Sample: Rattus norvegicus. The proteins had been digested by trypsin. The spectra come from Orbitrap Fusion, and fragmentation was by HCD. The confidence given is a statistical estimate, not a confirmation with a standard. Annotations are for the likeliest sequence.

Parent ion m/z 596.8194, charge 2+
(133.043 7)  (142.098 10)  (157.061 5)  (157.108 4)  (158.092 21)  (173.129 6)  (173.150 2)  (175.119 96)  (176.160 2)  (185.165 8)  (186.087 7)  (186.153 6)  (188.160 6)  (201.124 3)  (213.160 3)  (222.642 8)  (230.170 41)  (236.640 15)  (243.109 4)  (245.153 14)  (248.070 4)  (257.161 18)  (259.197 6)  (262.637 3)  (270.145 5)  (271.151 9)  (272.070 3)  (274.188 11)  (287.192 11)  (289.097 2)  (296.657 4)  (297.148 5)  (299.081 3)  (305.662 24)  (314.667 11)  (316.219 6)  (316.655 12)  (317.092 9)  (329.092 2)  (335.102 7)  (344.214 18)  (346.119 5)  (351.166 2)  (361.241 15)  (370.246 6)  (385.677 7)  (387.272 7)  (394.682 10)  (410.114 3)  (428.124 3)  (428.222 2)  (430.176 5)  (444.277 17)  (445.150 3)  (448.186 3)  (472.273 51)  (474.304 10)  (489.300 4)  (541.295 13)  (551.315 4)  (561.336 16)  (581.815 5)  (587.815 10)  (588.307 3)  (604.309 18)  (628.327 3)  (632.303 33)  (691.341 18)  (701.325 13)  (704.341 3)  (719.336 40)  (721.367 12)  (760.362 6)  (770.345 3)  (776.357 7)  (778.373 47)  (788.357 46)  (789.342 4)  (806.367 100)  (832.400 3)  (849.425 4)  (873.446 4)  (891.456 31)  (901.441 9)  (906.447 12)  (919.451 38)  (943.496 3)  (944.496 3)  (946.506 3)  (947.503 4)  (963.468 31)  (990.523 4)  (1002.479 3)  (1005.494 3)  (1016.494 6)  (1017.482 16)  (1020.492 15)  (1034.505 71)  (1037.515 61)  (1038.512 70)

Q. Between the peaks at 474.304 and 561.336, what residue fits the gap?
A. The difference is 87.032, which corresponds to serine (S), residue mass 87.032.

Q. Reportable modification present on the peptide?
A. The answer is yes: a TMT 6/10/11-plex tag on the N-terminus and carbamidomethylation on C4.

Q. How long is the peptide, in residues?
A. 9 amino acid residues.

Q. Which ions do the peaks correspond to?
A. y1 175.119, y2 274.188, y3 387.272, y4 474.304, y5 561.336, y6 721.367, y7 849.425, y8 906.447, b1 287.192, b2 344.214, b3 472.273, b4 632.303, b5 719.336, b6 806.367, b7 919.451, y1-H2O 157.108, y1-NH3 158.092, y2-NH3 257.161, y3-NH3 370.246, y6-NH3 704.341, y7-NH3 832.400, b5-H2O 701.325, b6-H2O 788.357, b6-NH3 789.342, b7-H2O 901.441, a1 259.197, a2 316.219, a3 444.277, a4 604.309, a5 691.341, a6 778.373, a7 891.456, prec-H2O²⁺ 587.815, prec-NH3²⁺ 588.307, int. SL-CO 173.129, int. LV-CO 185.165, int. GQ 186.087, int. SL 201.124, int. LV 213.160, int. C(cam)S 248.070, int. QC(cam) 289.097, int. C(cam)SS-H2O 317.092, int. C(cam)SS 335.102, int. GQC(cam) 346.119, int. C(cam)SSL 448.186, imm(C(cam)) 133.043, tag ion 230.170

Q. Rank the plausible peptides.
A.
  (tmt)-GGQC(cam)SSLVR (99%)